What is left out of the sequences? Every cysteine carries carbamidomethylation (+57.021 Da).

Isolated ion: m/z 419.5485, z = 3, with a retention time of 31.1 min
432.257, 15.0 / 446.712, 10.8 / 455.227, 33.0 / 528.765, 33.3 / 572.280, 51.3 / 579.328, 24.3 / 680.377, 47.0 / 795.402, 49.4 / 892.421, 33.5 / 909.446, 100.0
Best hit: ISFNDTFKER
Assignment confidence: very high
Mods: none
Theoretical neutral mass: 1255.6197 Da
Intensity explained: 100%
Cleavages seen: 7 of 9
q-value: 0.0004
Precursor neutral mass: 1255.624 Da
What each peak is: y(3) (432.257), y(4) (579.328), y(5) (680.377), y(6) (795.402), y(7) (909.446), y(7)++ (455.227), y(8)++ (528.765), y(9)++ (572.280), y(7)-NH3 (892.421), y(7)-NH3++ (446.712)

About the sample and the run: Derived from Arabidopsis thaliana. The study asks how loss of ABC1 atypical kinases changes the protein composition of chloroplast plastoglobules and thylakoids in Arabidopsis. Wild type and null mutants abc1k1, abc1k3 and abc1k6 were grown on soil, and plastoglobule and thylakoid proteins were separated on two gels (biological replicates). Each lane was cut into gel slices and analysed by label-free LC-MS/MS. Recorded for this sample: strain: Col-0; time: 2.5 weeks growth; medium: soil, 16 hour photoperiod. Enzyme used for proteolysis: trypsin. The mass spectrometer used for acquisition was Q Exactive.